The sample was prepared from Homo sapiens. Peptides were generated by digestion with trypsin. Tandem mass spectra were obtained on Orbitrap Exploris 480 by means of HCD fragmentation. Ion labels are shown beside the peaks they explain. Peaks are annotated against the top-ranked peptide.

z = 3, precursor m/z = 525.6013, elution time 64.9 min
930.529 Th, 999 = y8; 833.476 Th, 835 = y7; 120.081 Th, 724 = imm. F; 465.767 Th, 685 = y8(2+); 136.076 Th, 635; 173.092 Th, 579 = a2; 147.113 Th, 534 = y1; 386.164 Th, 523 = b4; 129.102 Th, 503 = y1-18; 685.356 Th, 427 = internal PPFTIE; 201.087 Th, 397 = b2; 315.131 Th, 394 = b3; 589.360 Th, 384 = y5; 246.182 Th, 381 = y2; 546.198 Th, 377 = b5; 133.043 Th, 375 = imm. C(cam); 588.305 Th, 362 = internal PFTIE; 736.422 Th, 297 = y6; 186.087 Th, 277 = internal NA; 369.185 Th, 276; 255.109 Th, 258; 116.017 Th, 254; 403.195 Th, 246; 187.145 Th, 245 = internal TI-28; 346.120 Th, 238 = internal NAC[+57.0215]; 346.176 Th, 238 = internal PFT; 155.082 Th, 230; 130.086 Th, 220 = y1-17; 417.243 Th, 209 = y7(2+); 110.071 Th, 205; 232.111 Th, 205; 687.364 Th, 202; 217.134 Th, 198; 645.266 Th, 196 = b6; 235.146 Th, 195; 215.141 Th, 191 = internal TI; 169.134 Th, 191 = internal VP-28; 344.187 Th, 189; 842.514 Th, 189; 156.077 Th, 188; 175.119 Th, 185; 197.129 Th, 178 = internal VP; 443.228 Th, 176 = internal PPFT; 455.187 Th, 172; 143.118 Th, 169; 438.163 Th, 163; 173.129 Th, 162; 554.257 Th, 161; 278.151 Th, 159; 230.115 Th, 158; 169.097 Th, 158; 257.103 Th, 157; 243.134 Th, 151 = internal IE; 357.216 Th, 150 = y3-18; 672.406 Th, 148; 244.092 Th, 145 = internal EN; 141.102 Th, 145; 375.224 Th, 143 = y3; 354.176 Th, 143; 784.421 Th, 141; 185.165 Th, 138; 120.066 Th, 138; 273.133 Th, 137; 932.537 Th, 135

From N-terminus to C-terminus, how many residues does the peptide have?
Its length is 14 residues.

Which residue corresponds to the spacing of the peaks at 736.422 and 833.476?
The interval measures 97.054 and matches proline (P), residue mass 97.053.

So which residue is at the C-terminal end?
Lysine [K].

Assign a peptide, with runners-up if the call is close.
{"AENAC[+57.0215]VPPFTIEVK": "secure"}

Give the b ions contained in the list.
b2, b3, b4, b5 and b6.

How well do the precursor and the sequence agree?
The theoretical m/z is 525.6010, which gives an error of +0.7 ppm.